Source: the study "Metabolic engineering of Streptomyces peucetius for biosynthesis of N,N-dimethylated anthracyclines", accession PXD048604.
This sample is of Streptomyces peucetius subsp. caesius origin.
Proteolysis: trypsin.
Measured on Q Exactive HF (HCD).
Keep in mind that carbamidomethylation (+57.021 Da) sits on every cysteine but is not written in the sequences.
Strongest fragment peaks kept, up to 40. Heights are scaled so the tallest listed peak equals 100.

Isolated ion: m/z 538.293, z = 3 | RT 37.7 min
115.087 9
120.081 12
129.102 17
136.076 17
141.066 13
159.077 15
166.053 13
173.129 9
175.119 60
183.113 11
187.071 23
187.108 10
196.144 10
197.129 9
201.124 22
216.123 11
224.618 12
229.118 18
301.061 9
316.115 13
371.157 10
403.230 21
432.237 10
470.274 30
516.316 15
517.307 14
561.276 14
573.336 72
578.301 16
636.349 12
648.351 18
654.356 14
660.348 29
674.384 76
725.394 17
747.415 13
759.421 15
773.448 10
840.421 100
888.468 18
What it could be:
#1 LRAEPSADVTGLVER - very high
Modifications: none
Calculated monoisotopic mass: 1611.8580 Da
Intensity explained: 65%
Bonds covered: 9 of 14
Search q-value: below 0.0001
Matched peaks:
int(SA-H2O): 141.07
int(SA): 159.08
int(VT-CO): 173.13
y1: 175.12
int(VT-H2O): 183.11
int(VT): 201.12
int(VE): 229.12
int(PSAD): 371.16
y3: 403.23
b4: 470.27
y4: 516.32
y5: 573.34
b6-H2O: 636.35
b6: 654.36
y6: 674.38
b7: 725.39
y7: 773.45
b8: 840.42
y8: 888.47
Further peaks fit a co-eluting peptide: ADEVVEWAR, charge 2, m/z 537.77; its peaks: b2 187.07, b3 316.12, y3 432.24, y4 561.28, y5 660.35